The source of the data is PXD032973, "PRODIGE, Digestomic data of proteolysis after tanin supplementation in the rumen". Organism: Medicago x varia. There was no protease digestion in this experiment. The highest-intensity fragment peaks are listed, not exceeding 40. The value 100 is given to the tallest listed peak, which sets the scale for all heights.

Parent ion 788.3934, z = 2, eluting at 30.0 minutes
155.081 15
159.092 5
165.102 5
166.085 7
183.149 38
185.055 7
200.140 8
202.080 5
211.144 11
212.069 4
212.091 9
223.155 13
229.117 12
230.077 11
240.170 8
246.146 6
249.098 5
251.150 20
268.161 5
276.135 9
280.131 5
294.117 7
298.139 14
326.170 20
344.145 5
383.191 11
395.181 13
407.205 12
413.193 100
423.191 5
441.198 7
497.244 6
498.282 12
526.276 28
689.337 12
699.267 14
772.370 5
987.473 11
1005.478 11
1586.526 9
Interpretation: FQHIYTGTGPIDNL - highly likely
Formula: C72H106N18O22
Monoisotopic mass: 1574.7729 Da
Matched intensity: 73%
Bond coverage: 6 of 13
Neutral mass: 1574.772 Da
Order taken from the database: F1-Q2, T6-G9, P10-D12, N13-L14
Assigned peaks:
155.081 15 GP internal
159.092 5 unknown
165.102 5 unknown
166.085 7 unknown
183.149 38 PI-CO internal
185.055 7 unknown
200.140 8 unknown
202.080 5 DN-CO internal
211.144 11 PI internal
212.069 4 unknown
212.091 9 unknown
223.155 13 HI-CO internal
229.117 12 y2-NH3
230.077 11 DN internal
240.170 8 unknown
246.146 6 y2
249.098 5 unknown
251.150 20 HI internal
268.161 5 unknown
276.135 9 b2
280.131 5 unknown
294.117 7 unknown
298.139 14 unknown
326.170 20 PID internal
344.145 5 y3-NH3
383.191 11 GPID internal
395.181 13 b3-H2O
407.205 12 unknown
413.193 100 b3
423.191 5 YTGT internal
441.198 7 unknown
497.244 6 unknown
498.282 12 a4
526.276 28 b4
689.337 12 b5
699.267 14 unknown
772.370 5 b6-H2O
987.473 11 b9-H2O
1005.478 11 b9
1586.526 9 unknown